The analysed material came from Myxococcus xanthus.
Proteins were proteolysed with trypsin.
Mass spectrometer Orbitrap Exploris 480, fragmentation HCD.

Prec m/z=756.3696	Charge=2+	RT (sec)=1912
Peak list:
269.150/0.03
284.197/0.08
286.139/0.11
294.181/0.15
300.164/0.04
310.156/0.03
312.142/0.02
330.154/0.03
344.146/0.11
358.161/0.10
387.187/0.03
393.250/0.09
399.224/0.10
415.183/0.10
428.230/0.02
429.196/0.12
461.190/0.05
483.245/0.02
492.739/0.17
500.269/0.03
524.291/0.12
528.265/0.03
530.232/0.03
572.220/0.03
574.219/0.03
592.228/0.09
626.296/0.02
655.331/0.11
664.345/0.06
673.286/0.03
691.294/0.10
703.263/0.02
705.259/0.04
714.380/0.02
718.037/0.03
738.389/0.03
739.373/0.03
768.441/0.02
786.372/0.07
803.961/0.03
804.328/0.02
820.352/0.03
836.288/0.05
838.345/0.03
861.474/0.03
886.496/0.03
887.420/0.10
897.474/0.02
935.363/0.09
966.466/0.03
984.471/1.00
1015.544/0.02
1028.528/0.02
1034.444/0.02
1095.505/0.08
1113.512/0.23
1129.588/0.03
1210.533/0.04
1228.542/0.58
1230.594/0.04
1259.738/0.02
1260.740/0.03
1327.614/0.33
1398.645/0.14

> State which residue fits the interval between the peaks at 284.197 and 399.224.
Observed 115.027, residue mass 115.027, matched to aspartate (D).

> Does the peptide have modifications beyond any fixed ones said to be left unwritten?
Nope.

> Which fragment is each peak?
294.181: y2, 393.250: y3, 524.291: y4, 655.331: y5, 786.372: y6, 887.420: y7, 984.471: y8, 492.739: y8^2, 1113.512: y9, 1228.542: y10, 1327.614: y11, 1398.645: y12, 284.197: b3, 399.224: b4, 528.265: b5, 966.466: y8-H2O, 1095.505: y9-H2O, 1210.533: y10-H2O, 500.269: a5, 286.139: int(AVD), 344.146: int(VDE), 415.183: int(AVDE), 461.190: int(PTMM), 592.228: int(PTMMM), 691.294: int(PTMMMV)

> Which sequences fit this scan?
IAVDEPTMMMVFK
P(correct): 99%
Runners-up: none

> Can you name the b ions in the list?
b3, b4 and b5.

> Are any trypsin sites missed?
None were missed.